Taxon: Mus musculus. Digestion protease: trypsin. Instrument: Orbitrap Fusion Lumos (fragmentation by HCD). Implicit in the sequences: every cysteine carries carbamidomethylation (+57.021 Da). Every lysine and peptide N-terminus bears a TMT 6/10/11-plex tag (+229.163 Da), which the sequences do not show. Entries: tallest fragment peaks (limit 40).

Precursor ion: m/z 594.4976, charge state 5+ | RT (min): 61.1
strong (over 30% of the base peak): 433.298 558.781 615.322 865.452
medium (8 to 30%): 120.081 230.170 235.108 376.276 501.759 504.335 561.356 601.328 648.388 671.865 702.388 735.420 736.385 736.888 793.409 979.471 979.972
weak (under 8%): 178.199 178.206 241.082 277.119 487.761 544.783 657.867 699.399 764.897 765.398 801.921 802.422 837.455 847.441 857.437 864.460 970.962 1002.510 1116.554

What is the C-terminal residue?
Residue: lysine (K).

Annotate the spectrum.
376.276: y1 +K, 433.298: y2 +G, 504.335: y3 +A, 561.356: y4 +G, 648.388: y5 +S, 735.420: y6 +S, 864.460: y7 +E, 702.388: b4, 865.452: b5 +Y, 1002.510: b6 +H, 501.759: b6++, 1116.554: b7 +N, 558.781: b7++, 615.322: b8++ +L, 671.865: b9++ +L, 736.385: b10++ +E, 764.897: b11++ +G, 793.409: b12++ +G, 857.437: b13++ +Q, 979.471: b15++ +ED, 847.441: b5-H2O, 970.962: b15-NH3++, 837.455: a5, 277.119: internal FE, 120.081: imm(F), 230.170: cleaved tag, 736.888: b10++ iso1, 765.398: b11++ iso1, 979.972: b15++ iso1

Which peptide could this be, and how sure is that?
EIETYHNLLEGGQEDFESSGAGK
Probability: 0.99